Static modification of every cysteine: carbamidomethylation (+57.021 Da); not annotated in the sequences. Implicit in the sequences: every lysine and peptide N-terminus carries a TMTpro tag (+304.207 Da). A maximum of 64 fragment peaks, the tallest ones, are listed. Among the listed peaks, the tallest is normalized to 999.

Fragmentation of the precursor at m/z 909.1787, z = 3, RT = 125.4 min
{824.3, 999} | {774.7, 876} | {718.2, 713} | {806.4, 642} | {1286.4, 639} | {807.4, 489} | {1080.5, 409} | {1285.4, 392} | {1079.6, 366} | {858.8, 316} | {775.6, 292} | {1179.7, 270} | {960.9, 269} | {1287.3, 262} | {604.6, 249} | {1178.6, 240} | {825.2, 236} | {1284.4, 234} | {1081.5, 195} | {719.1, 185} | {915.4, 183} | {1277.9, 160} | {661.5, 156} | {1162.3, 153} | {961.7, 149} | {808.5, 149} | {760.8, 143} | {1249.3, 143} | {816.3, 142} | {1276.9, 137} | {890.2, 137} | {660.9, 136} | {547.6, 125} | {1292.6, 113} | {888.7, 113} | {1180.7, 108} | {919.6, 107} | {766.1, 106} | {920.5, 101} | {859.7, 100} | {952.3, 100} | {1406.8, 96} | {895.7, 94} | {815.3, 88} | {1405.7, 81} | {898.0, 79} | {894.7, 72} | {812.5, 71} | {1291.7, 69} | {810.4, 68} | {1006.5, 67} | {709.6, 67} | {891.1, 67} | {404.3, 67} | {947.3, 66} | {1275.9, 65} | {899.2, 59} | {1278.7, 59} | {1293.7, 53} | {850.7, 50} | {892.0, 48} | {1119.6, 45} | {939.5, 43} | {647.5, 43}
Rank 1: VKQENLNLVCIPTSFQAR
Estimated confidence: 99%
Theoretical neutral mass: 2724.5242 Da
Explained intensity: 41%
Backbone bonds with an ion: 9 of 17
Protein match: Ribose-5-phosphate isomerase (RPIA, P49247)
Species: Homo sapiens
Measured neutral mass: 2724.514 Da
Order not shown by the fragments: K2-E4, P12-R18
Annotation:
- b1, 404.3
- b4++, 547.6
- b5++, 604.6
- b6++, 660.9
- b7++, 718.2
- b8++, 774.7
- y7, 806.4
- b9++, 824.3
- y8, 919.6
- b11++, 960.9
- y9, 1079.6
- y10, 1178.6
- a5, 1179.7
- y11, 1291.7
- y12, 1405.7

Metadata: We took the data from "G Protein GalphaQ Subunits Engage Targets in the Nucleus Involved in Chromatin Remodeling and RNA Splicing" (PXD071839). The origin of the sample is Homo sapiens. The sample: strain: HEK293A; material: cells; extract: streptavidin pulldown of biotinylated proteins; multiplexed conditions: Galphaq(Q209L)-TurboID, Galphaq(wild type)-TurboID, TurboID-CaaX control. Protein cleavage by trypsin. These are CID spectra acquired on Orbitrap Fusion. The fragment scans are low resolution (about ±0.5 m/z).